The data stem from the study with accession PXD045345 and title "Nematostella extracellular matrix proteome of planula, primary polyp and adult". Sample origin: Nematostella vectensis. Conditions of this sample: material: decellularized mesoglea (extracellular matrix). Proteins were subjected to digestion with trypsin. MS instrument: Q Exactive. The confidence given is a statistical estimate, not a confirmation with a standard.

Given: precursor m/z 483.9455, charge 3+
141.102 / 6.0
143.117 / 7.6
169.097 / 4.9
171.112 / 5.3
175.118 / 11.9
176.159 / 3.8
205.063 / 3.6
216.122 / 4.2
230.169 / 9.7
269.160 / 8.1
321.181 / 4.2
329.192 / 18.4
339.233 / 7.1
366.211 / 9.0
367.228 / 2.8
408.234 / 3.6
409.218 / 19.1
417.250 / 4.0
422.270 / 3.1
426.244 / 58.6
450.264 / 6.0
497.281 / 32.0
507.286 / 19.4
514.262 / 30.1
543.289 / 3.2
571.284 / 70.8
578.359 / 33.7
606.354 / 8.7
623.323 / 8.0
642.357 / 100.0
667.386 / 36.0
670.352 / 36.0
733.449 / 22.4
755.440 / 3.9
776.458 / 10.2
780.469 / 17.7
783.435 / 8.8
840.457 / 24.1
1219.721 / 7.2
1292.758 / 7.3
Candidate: [TMT6plex]-HM[Oxidation]GVLGIAPPGR, 0.99
Modified residues: a TMT 6/10/11-plex tag on the N-terminus and oxidation on M2
Elemental formula: C61[13C]4H109N18[15N]O16S
Error: +1.5 ppm
Matched intensity: 83%
Bond coverage: 10 of 11
Protein: Thyroglobulin type-1 domain-containing protein (NEMVEDRAFT_v1g1387, A7S7C4)
Location: 136-147
Neutral mass: 1448.815 Da
Order not fixed by the main ion series: P10-G11
Peak identities: int. AP-CO (141.10); int. LG-CO (143.12); int. AP (169.10); int. LG (171.11); y_1 (175.12); int. M[Oxidation]G (205.06); tag ion (230.17); y_3 (329.19); a_1 (339.23); b_1 (367.23); y_4-H2O (408.23); y_4-NH3 (409.22); y_4 (426.24); b_2-CH4SO (450.26); y_5 (497.28); b_3-CH4SO (507.29); b_2 (514.26); a_3 (543.29); b_3 (571.28); b_4-CH4SO (606.35); a_4 (642.36); y_7 (667.39); b_4 (670.35); a_5 (755.44); b_6-CH4SO (776.46); y_8 (780.47); b_5 (783.44); b_6 (840.46)